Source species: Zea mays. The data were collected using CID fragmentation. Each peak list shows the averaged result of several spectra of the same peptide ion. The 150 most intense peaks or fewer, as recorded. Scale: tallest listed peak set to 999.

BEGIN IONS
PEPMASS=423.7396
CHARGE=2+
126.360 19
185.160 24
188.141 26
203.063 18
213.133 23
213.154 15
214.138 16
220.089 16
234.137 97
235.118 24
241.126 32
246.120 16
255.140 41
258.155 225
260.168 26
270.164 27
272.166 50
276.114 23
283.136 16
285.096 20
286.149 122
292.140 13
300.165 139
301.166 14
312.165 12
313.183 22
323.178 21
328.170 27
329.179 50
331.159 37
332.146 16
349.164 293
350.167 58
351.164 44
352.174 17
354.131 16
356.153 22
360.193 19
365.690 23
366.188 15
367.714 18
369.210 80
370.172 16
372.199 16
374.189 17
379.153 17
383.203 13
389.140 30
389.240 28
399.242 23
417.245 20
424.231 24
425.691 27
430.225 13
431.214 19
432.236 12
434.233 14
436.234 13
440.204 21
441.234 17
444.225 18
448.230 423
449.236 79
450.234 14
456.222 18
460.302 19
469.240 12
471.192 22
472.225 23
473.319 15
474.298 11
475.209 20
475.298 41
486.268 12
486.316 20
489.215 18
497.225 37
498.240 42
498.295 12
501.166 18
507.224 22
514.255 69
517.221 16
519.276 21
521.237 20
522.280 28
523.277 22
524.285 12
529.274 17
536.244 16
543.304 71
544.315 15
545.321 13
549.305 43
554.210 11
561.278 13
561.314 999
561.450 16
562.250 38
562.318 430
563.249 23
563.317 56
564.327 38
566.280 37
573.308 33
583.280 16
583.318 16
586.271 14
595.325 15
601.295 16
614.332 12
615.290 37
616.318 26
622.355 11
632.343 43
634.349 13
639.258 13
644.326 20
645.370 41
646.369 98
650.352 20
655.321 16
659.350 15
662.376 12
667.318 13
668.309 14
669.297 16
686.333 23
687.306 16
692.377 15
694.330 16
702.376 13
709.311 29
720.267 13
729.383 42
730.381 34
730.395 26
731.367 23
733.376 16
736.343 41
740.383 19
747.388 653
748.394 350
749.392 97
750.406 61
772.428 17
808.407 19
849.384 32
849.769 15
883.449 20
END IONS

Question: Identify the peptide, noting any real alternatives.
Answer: VWLVDSK [confident]

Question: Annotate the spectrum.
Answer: 561.314 -> y5; 747.388 -> y6; 562.318 -> y5+i; 448.230 -> y4; 748.394 -> y6+i; 349.164 -> y3; 258.155 -> a2; 300.165 -> internal WL; 286.149 -> b2; 234.137 -> y2; 749.392 -> y6+2i; 449.236 -> y4+i; 543.304 -> y5-H2O; 514.255 -> internal WLVD; 750.406 -> y6+3i; 350.167 -> y3+i; 563.317 -> y5+2i; 272.166 -> internal WL-CO; 729.383 -> y6-H2O; 564.327 -> y5+3i; 331.159 -> y3-H2O; 730.381 -> y6-H2O+i; 730.395 -> y6-H2O+i; 185.160 -> internal LV-CO; 203.063 -> internal DS; 544.315 -> y5-H2O+i; 213.154 -> internal LV; 450.234 -> y4+2i; 301.166 -> internal WL+i; 430.225 -> y4-H2O; 498.295 -> b4